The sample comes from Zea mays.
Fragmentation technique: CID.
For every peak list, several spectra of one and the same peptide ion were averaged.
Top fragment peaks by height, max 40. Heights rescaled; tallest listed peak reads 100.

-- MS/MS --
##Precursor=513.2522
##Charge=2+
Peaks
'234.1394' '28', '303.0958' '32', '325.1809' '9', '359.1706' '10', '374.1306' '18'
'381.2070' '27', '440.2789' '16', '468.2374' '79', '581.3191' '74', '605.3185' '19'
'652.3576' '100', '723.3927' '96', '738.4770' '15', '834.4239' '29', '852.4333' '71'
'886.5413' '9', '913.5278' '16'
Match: [Acetyl]-MEAALSFSK [secure, 99%]
PTMs: acetylation on the N-terminus
Chemical formula: C45H72N10O15S
Theoretical neutral mass: 1024.4899 Da
Matched intensity: 85%
Order not fixed by the main ion series: S8-K9
Peaks accounted for: 234.1394: y2 | 303.0958: b2 | 374.1306: b3 | 381.2070: y3 | 468.2374: y4 | 581.3191: y5 | 652.3576: y6 | 723.3927: y7 | 834.4239: y8-H2O | 852.4333: y8